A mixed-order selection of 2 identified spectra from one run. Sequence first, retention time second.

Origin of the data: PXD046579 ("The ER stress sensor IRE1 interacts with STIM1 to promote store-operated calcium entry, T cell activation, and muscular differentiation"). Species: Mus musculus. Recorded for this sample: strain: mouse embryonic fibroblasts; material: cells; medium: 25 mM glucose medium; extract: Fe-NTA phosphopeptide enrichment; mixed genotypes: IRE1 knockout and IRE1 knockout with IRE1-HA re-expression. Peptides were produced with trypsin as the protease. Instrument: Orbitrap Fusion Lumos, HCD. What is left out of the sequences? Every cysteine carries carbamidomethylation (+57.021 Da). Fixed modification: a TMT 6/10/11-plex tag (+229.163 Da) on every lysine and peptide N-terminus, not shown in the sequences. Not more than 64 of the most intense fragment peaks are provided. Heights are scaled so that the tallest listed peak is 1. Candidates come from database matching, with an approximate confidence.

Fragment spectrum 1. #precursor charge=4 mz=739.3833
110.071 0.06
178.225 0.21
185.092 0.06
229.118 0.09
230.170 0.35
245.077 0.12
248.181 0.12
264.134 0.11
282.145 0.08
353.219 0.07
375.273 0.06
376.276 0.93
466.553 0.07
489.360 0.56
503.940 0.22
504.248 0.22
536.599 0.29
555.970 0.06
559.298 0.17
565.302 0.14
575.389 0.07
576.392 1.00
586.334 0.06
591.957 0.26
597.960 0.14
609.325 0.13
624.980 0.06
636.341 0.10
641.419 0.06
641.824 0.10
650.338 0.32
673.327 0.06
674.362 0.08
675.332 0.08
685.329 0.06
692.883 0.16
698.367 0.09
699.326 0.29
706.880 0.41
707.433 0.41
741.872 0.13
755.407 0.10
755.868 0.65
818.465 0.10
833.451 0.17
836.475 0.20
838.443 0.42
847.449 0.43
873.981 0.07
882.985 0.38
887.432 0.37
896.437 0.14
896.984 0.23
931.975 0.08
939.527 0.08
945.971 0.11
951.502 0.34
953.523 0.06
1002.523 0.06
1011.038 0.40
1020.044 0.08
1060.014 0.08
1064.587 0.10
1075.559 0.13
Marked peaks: 376.276 y1+; 489.360 y2+; 576.392 y3+; 707.433 y4+; 836.475 y5+; 951.502 y6+; 1064.587 y7+; 699.326 b9++; 466.553 b9+++; 755.868 b10++; 504.248 b10+++; 536.599 b11+++; 896.437 b13++; 597.960 b13+++; 945.971 b14++; 818.465 y5-H2O+; 586.334 b3-H3PO4+; 650.338 b9-H3PO4++; 706.880 b10-H3PO4++; 755.407 b11-H3PO4++; 847.449 b13-H3PO4++; 887.432 b13-H2O++; 896.984 b14-H3PO4++; 953.523 b15-H3PO4++; 1011.038 b16-H3PO4++; 1075.559 b17-H3PO4++; 185.092 PS internal; 229.118 LD internal; 245.077 DE internal; 264.134 PPS-H2O internal; 282.145 PPS internal; 609.325 PPSVLD internal; 230.170 intact tag
Leading candidate: RMS(ph)LEGREELPPSVLDEMSLK
Match confidence: 99%
Recorded at 177.8 min

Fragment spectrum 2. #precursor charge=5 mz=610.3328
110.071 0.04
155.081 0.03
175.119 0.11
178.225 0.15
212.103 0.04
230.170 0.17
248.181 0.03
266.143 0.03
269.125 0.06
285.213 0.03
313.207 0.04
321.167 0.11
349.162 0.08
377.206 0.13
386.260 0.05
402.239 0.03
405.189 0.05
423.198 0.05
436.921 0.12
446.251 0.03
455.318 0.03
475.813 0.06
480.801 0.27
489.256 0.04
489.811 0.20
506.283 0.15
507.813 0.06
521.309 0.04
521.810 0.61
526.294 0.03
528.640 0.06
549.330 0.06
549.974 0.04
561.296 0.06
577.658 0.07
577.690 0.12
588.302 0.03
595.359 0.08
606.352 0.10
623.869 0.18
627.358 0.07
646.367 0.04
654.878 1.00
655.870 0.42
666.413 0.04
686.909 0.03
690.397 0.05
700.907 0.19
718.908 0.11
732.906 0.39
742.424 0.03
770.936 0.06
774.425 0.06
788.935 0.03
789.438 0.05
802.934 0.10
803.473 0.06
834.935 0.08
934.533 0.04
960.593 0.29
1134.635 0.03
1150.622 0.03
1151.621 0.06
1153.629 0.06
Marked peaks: 175.119 y1+; 506.283 y4+; 960.593 y6+; 480.801 y6++; 549.330 y7++; 606.352 y9++; 654.878 y10++; 436.921 y10+++; 690.397 y11++; 718.908 y12++; 377.206 b1+; 588.302 b4+; 521.810 b6++; 627.358 b9++; 655.870 b10++; 732.906 b12++; 834.935 b14++; 489.256 y4-NH3+; 646.367 y10-NH3++; 155.081 PG internal; 212.103 PGG internal; 269.125 PGGG internal; 349.162 PGGH internal; 423.198 PGGGPG internal; 455.318 PK internal; 666.413 PGGPK internal; 803.473 PGGHPK internal; 110.071 H immonium; 230.170 intact tag
Leading candidate: M(ox)PGGPKPGGGPGM(ox)GAPGGHPKPPHR
Match confidence: 99%
Recorded at 45.6 min